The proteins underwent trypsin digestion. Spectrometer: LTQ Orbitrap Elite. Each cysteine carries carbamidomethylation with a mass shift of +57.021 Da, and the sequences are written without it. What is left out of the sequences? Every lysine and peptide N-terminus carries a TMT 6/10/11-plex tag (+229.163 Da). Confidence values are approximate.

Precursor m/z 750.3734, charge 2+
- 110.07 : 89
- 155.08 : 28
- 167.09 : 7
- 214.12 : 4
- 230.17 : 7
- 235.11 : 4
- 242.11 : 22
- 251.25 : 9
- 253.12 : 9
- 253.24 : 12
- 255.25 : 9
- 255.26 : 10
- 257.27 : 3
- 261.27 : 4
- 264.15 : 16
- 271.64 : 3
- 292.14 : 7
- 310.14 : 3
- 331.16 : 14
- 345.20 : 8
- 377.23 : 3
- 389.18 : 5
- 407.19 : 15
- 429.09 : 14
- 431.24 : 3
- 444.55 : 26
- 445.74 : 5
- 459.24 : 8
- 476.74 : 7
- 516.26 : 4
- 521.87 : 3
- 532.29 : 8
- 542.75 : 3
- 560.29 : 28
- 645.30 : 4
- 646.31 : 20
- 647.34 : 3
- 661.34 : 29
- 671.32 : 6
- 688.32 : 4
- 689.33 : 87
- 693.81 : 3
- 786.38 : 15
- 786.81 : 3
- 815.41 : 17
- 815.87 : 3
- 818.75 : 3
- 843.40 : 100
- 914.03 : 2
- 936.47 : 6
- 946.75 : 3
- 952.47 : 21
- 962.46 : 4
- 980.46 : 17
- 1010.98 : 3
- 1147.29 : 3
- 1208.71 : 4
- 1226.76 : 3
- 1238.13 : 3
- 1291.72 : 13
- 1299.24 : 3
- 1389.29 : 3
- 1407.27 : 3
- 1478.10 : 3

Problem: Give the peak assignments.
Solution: imm. H (110.07) | internal PG (155.08) | cleaved tag (230.17) | y2-H2O (235.11) | internal PGS (242.11) | y2 (253.12) | internal PGH (292.14) | y3 (310.14) | b1 (345.20) | y4-H2O (389.18) | y4 (407.19) | a2 (431.24) | b2 (459.24) | a3 (532.29) | b3 (560.29) | a4 (661.34) | b4-H2O (671.32) | b4 (689.33) | b5 (786.38) | a6 (815.41) | b6 (843.40) | a7 (952.47) | b7-H2O (962.46) | b7 (980.46)

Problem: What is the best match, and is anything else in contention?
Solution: DNTEPGHIPGSF [99%]

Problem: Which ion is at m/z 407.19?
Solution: m/z 407.19 is due to y4, that is, the last 4 residues (PGSF), charge 1+.

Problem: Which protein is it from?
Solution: Sulfurtransferase (A0A3Q2GHI2), residues 199 to 210; number of other genes with the same peptide: 1.

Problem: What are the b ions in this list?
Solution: b1, b2, b3, b4, b5, b6 and b7.

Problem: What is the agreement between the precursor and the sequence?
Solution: The theoretical m/z is 750.3700, which gives an error of +4.5 ppm.